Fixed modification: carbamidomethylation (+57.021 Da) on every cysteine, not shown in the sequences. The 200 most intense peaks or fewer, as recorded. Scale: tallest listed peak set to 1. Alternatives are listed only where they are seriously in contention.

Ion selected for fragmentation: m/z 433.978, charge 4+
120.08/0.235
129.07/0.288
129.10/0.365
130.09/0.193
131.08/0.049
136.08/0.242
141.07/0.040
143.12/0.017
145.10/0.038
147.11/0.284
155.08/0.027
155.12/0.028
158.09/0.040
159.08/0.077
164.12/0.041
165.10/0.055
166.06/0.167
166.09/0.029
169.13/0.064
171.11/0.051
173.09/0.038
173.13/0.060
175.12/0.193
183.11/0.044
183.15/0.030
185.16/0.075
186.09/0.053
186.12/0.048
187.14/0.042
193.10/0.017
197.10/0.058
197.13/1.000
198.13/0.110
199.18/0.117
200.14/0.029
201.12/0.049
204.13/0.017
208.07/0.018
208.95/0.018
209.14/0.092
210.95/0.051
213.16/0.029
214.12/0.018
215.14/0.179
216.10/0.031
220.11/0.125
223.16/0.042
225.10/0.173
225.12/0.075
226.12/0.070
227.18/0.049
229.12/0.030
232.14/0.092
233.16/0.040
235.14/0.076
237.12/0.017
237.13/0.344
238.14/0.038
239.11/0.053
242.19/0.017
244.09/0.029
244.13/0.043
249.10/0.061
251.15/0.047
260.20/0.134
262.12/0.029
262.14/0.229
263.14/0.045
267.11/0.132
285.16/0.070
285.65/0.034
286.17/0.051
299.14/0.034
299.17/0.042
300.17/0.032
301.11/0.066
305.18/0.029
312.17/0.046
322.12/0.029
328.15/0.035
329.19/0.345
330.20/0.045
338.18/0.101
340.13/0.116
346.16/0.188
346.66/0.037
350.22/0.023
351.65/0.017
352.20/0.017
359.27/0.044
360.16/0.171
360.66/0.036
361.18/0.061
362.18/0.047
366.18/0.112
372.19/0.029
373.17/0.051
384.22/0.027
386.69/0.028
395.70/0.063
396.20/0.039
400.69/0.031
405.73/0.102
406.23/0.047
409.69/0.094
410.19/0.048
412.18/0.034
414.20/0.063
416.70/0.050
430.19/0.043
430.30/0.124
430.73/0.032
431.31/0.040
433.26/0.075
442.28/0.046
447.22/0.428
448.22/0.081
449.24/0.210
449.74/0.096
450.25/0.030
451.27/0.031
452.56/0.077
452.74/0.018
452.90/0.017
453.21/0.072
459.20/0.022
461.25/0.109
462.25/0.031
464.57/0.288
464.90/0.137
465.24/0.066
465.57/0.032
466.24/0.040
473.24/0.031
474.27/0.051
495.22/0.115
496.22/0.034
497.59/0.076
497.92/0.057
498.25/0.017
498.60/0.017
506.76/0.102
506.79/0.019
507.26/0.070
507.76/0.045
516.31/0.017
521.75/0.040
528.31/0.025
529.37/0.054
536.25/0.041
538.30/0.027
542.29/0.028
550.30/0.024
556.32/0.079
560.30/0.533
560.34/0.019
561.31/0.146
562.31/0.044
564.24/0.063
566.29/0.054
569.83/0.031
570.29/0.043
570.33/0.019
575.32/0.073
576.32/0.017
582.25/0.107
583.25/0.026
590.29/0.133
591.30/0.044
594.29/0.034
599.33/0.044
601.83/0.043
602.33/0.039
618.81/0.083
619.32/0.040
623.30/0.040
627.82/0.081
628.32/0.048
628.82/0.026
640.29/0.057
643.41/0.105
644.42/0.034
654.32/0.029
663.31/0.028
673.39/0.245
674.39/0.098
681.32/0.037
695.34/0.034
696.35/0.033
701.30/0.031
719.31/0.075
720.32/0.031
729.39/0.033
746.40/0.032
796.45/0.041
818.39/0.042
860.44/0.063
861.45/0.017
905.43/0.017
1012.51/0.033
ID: EIVHELDSHIIGQDK
Assignment confidence: secure
PTMs: none | Formula: C75H121N21O26 | Monoisotopic mass: 1731.8792 Da | Bond coverage: 11 of 14 | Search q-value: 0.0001 | Protein match: ATP-dependent protease ATPase subunit HslU (hslU, B6EML9) | Protein's organism: Aliivibrio salmonicida | Residues the ladder does not order: E1-I2, E5-L6, G12-Q13
Labelled peaks: 147.11 is y1 +K, 262.14 is y2 +D, 447.22 is y4 +GQ, 560.30 is y5 +I, 673.39 is y6 +I, 405.73 is y7 2+ +H, 449.24 is y8 2+ +S, 1012.51 is y9 +D, 506.76 is y9 2+, 627.82 is y11 2+ +EL, 696.35 is y12 2+ +H, 464.57 is y12 3+, 497.59 is y13 3+ +V, 129.10 is y1-H2O, 130.09 is y1-NH3, 244.13 is y2-H2O, 372.19 is y3-H2O, 373.17 is y3-NH3, 430.19 is y4-NH3, 542.29 is y5-H2O, 618.81 is y11-H2O 2+, 225.12 is b2-H2O, 461.25 is b4-H2O, 590.29 is b5-H2O, 905.43 is b8-H2O, 521.75 is b9-H2O 2+, 215.14 is a2, 299.17 is internal IGQ, 301.11 is internal GQD, 322.12 is internal DSH-H2O, 338.18 is internal SHI, 340.13 is internal DSH, 350.22 is internal IVH, 366.18 is internal VHE, 414.20 is internal IGQD, 451.27 is internal SHII, 453.21 is internal LDSH, 495.22 is internal HELD, 263.14 is y2 13C, 406.23 is y7 2+ 13C, 448.22 is y4 13C, 449.74 is y8 2+ 13C, 450.25 is y8 2+ 13C2, 462.25 is b4-H2O 13C, 464.90 is y12 3+ 13C, 465.24 is y12 3+ 13C2, 465.57 is y12 3+ 13C3, 496.22 is internal HELD 13C, 497.92 is y13 3+ 13C, 498.25 is y13 3+ 13C2, 507.26 is y9 2+ 13C, 507.76 is y9 2+ 13C2, 561.31 is y5 13C, 562.31 is y5 13C2, 591.30 is b5-H2O 13C, 619.32 is y11-H2O 2+ 13C, 628.32 is y11 2+ 13C, 628.82 is y11 2+ 13C2, 674.39 is y6 13C

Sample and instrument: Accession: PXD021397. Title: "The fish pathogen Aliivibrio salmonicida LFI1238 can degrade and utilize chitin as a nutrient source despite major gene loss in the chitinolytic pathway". Species: Aliivibrio salmonicida LFI1238. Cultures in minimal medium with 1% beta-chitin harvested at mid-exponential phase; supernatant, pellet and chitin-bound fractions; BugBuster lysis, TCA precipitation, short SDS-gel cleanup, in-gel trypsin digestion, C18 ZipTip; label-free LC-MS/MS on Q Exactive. Conditions of this sample: strain: LFI1238; medium: minimal medium with 1% beta-chitin as sole carbon source; time: mid-exponential phase. The protease used was trypsin. Run on Q Exactive, fragmented with HCD.